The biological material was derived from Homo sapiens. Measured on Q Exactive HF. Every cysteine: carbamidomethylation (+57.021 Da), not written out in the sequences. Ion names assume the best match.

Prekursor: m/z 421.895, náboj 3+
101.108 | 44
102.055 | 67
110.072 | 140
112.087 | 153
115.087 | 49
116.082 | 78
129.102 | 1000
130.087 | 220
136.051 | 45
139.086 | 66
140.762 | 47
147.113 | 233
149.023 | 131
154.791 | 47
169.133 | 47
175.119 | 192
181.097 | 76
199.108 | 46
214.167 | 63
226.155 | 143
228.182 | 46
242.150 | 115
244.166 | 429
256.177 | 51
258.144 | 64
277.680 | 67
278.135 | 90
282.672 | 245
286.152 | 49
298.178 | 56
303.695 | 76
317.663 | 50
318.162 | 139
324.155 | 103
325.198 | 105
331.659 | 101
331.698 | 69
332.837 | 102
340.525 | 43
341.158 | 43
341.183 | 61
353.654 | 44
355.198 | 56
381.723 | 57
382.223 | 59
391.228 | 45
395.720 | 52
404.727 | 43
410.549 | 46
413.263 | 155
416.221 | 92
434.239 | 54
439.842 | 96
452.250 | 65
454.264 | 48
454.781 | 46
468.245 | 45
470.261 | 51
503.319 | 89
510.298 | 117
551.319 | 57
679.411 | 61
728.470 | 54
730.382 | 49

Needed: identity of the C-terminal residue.
Residue: lysine (K).

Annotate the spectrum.
147.11: y_1 | 226.16: b_2 | 355.20: b_3 | 242.15: b_4^2+ | 129.10: y_1-H2O | 130.09: y_1-NH3 | 341.18: y_3-H2O | 470.26: y_4-NH3 | 324.16: b_5-NH3^2+ | 679.41: b_6-H3PO4 | 510.30: b_9-H3PO4^2+ | 101.11: a_1 | 416.22: precursor-NH3^3+ | 454.26: int. LKPD | 102.06: Imm-E

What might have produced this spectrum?
  KPEKT(ph)LKPDK (prob. 98%)

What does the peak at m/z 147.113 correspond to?
The ion y_1 accounts for m/z 147.113: the last residue (K), charge 1+.